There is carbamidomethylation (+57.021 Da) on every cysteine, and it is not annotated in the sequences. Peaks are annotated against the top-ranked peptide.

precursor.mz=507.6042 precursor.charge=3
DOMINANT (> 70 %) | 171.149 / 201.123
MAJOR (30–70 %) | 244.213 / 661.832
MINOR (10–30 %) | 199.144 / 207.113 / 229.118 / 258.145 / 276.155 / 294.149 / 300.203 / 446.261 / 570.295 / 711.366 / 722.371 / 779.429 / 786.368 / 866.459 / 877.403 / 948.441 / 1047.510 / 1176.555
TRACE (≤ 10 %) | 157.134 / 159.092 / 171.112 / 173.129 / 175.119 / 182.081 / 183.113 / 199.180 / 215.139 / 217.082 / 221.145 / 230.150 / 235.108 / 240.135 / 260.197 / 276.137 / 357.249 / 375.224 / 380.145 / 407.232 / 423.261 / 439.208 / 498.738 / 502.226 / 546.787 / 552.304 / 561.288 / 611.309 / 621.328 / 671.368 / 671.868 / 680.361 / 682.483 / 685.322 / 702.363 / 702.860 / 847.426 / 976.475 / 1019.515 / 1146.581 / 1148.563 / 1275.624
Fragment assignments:
ion	m/z
a2	171.149
b2	199.144
y2-H2O	258.145
y2	276.155
y3	375.224
y4	446.261
int. TERD	502.226
y9²⁺	546.787
y5	561.288
y10²⁺	611.309
y11²⁺	661.832
y12-H2O²⁺	702.363
y12-NH3²⁺	702.860
y12²⁺	711.366
b7	847.426
b10	1146.581
Peptide: VVTERDFLDAVEK, 99%
Elemental formula: C67H109N17O23
Theoretical neutral mass: 1519.7882 Da
Matched intensity: 35%
Bond coverage: 9 of 12
Precursor neutral mass: 1519.791 Da
Order taken from the database: R5-F7, E12-K13
Probably co-isolated: FSVQEYLK [z=2] - b2 235.108, y2 260.197, y3 423.261, y4 552.304, y5 680.361, y6 779.429, y7 866.459

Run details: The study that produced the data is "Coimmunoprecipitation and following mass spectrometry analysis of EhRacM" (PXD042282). The sample originates from Entamoeba histolytica HM-1:IMSS. Sample details: strain: HM-1:IMSS; material: trophozoites; genotype: empty vector (pEhEx-HA mock); treatment: DSP crosslinking; medium: BIS medium; extract: anti-HA co-immunoprecipitation eluate. Proteins were subjected to digestion with trypsin. MS instrument: Orbitrap Fusion Lumos.